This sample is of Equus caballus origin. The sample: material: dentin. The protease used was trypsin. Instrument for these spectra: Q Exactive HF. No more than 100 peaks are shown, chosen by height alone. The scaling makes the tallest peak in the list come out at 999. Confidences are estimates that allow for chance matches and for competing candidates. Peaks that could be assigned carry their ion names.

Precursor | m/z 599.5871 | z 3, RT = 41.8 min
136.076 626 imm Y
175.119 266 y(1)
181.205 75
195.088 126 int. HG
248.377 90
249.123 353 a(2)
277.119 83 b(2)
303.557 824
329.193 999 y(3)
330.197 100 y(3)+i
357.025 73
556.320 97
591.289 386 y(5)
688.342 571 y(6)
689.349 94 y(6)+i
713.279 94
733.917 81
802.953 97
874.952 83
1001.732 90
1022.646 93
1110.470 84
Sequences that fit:
#1 FETGDHGDSYPFDGPR | 90%
Elemental formula: C79H105N21O28; Calculated monoisotopic mass: 1795.7438 Da; Bonds covered: 5 of 15; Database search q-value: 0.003; From protein: Matrix metallopeptidase 20 (MMP20, F7BFH0); Taxon: Equus caballus; Termini: one end was not made by the enzyme; Order not shown by the fragments: F1-E2, T3-Y10, F12-D13, G14-P15